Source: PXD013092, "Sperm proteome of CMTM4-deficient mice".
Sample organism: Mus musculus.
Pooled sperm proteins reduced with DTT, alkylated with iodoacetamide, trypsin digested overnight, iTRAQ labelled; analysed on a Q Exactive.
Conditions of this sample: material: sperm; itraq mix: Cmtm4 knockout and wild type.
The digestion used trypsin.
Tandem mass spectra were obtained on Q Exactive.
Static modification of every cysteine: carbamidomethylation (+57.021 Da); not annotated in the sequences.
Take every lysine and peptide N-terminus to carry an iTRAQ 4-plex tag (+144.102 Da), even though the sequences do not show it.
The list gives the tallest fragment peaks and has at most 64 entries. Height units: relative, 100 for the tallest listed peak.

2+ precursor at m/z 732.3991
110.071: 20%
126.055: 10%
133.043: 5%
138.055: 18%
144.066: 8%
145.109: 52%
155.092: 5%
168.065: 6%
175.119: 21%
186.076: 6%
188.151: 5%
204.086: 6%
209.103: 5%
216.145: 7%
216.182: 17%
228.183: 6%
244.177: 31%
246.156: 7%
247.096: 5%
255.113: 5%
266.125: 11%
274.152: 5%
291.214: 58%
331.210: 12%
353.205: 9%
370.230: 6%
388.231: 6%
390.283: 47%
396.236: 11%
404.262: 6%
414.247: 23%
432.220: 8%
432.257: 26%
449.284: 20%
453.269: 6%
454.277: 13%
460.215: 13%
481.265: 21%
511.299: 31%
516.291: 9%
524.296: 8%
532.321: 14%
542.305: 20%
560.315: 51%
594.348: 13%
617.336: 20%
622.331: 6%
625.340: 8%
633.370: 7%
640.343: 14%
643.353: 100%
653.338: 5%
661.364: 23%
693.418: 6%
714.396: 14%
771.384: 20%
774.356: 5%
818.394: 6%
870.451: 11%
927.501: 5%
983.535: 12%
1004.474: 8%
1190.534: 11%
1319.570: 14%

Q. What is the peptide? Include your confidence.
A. AHQLVMEGYK
Confidence: 99%

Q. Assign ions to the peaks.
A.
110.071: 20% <Imm-H>
126.055: 10% <?>
133.043: 5% <?>
138.055: 18% <?>
144.066: 8% <?>
145.109: 52% <whole tag>
155.092: 5% <?>
168.065: 6% <?>
175.119: 21% <?>
186.076: 6% <?>
188.151: 5% <a1>
204.086: 6% <?>
209.103: 5% <?>
216.145: 7% <b1>
216.182: 17% <?>
228.183: 6% <?>
244.177: 31% <?>
246.156: 7% <?>
247.096: 5% <?>
255.113: 5% <?>
266.125: 11% <?>
274.152: 5% <?>
291.214: 58% <y1>
331.210: 12% <?>
353.205: 9% <b2>
370.230: 6% <?>
388.231: 6% <?>
390.283: 47% <?>
396.236: 11% <?>
404.262: 6% <?>
414.247: 23% <?>
432.220: 8% <?>
432.257: 26% <?>
449.284: 20% <?>
453.269: 6% <a3>
454.277: 13% <y2>
460.215: 13% <?>
481.265: 21% <b3>
511.299: 31% <y3>
516.291: 9% <?>
524.296: 8% <?>
532.321: 14% <?>
542.305: 20% <?>
560.315: 51% <?>
594.348: 13% <b4>
617.336: 20% <?>
622.331: 6% <y4-18>
625.340: 8% <?>
633.370: 7% <?>
640.343: 14% <y4>
643.353: 100% <?>
653.338: 5% <?>
661.364: 23% <?>
693.418: 6% <b5>
714.396: 14% <?>
771.384: 20% <y5>
774.356: 5% <?>
818.394: 6% <?>
870.451: 11% <y6>
927.501: 5% <?>
983.535: 12% <y7>
1004.474: 8% <?>
1190.534: 11% <?>
1319.570: 14% <?>

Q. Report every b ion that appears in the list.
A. b1, b2, b3, b4 and b5.

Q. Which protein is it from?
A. Serine/threonine-protein phosphatase 4 catalytic subunit (Ppp4c, P97470), residues 237 to 246.

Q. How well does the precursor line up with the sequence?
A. The calculated value is m/z 732.3996, and the resulting error is -0.7 ppm.